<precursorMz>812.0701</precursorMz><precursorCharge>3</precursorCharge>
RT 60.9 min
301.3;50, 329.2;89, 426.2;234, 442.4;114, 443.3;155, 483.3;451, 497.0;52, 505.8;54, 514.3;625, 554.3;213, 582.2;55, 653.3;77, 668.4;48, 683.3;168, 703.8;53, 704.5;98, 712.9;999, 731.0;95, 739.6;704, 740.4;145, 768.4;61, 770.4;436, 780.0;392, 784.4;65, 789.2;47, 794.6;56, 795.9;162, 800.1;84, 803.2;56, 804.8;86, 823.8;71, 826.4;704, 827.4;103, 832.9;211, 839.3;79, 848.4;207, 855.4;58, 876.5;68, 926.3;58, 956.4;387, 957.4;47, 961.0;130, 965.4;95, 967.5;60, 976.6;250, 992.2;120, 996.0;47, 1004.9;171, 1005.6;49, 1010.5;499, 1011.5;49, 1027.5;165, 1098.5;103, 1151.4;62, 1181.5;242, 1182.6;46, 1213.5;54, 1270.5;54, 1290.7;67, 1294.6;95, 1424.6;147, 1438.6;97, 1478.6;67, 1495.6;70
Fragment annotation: y3 +GPR = 329.2, y4 +P = 426.2, y5 +G = 483.3, y6 +A = 554.3, y7 +E = 683.3, y8 +S = 770.4, y9 +W = 956.4, y10 +A = 1027.5, y11 +A = 1098.5, y12 +D = 1213.5, y13 +G = 1270.5, y15 +PG = 1424.6, y15^2 = 712.9, y17^2 +PS = 804.8, y18^2 +S = 848.4, y21^2 +PGA = 961.0, b1 +[+229.1629]-A = 301.3, b3 +AA = 443.3, b4 +A = 514.3, b6 +PG = 668.4, b8 +AS = 826.4, b10 +PS = 1010.5, b15^2 = 704.5, b16 +A = 1478.6, b17^2 +W = 832.9, b18^2 +S = 876.5, b20^2 +EA = 976.6, b21^2 +G = 1004.9, y15-H2O^2 = 703.8, y17-H2O^2 = 795.9, y18-H2O^2 = 839.3, b16-H2O^2 = 731.0, b17-H2O^2 = 823.8, b20-H2O^2 = 967.5, b21-H2O^2 = 996.0, b16^2 or b7 = 739.6, b8+i = 827.4, y9+i = 957.4, b10+i = 1011.5
Suggested sequence: [+229.1629]-AAAAPGASPSPGGDAAWSEAGPGPR - 0.99
Mods: a TMT 6/10/11-plex tag on the N-terminus | Elemental formula: C102[13C]4H161N30[15N]O35 | Calculated monoisotopic mass: 2433.1876 Da | Precursor error: +0.4 ppm | Backbone bonds with an ion: 18 of 24 | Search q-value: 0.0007 | Measured neutral mass: 2433.188 Da

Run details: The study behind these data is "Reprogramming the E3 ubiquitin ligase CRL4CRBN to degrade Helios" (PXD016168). Sample organism: Homo sapiens. Sample details: run type: fraction series; strain: Jurkat; material: cells; health: T-cell acute lymphoblastic leukemia cell line; time: 4 hours; tmt channels: vehicle (DMSO) x3, ALV1 1 µM, ALV2 1 µM; fraction: 5. Enzymatic digestion was performed using trypsin. Peptides were fragmented with CID and the spectra were recorded on Orbitrap Fusion Lumos. MS2 resolution: low (0.5 m/z tolerance).